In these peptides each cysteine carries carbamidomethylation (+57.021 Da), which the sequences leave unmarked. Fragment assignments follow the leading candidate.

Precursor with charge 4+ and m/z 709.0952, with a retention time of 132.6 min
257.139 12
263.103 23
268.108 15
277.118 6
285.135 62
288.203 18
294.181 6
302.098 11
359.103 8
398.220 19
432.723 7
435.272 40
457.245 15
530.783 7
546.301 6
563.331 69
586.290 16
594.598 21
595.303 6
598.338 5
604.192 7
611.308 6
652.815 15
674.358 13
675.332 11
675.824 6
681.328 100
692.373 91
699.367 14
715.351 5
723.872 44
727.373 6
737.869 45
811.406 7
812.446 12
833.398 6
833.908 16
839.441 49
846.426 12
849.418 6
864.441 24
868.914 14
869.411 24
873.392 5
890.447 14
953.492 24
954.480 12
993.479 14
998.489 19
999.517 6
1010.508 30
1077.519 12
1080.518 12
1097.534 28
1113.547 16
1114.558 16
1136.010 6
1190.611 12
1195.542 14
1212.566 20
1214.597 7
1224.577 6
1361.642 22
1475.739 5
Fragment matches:
m/z 288.20: y2 +LR
m/z 435.27: y3 +F
m/z 563.33: y4 +Q
m/z 692.37: y5 +E
m/z 839.44: y6 +F
m/z 953.49: y7 +N
m/z 1010.51: y8 +G
m/z 1097.53: y9 +S
m/z 1212.57: y10 +D
m/z 285.14: b2 +FH
m/z 398.22: b3 +L
m/z 727.37: b6 +DLT
m/z 864.44: b7 +H
m/z 432.72: b7 2+
m/z 530.78: b9 2+ +PV
m/z 595.30: b10 2+ +E
m/z 652.82: b11 2+ +D
m/z 1361.64: b12 +G
m/z 681.33: b12 2+
m/z 737.87: b13 2+ +I
m/z 811.41: b14 2+ +F
m/z 868.91: b15 2+ +D
m/z 1136.01: b20 2+
m/z 546.30: y4-NH3
m/z 674.36: y5-H2O
m/z 993.48: y8-NH3
m/z 1080.52: y9-NH3
m/z 1195.54: y10-NH3
m/z 846.43: b7-H2O
m/z 257.14: a2
m/z 263.10: FD internal
m/z 277.12: FE internal
m/z 302.10: EDG internal
m/z 611.31: PVEDGI internal
m/z 869.41: b15 2+ 13C
Assignment: FHLDLTHPVEDGIFDSGNFEQFLR (confidence 0.99)
Modifications: none | Formula: C130H185N33O39 | Bond coverage: 18 of 23 | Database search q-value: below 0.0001 | Protein's organism: Mus musculus

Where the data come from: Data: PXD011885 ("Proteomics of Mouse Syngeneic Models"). In terms of species, the sample is from Mus musculus. Conditions of this sample: strain: EMT6; tumor type: breast cancer; extract: membrane-enriched fraction. Protease for the digest: trypsin. The fragmentation method was HCD, and the measurements were made on Q Exactive.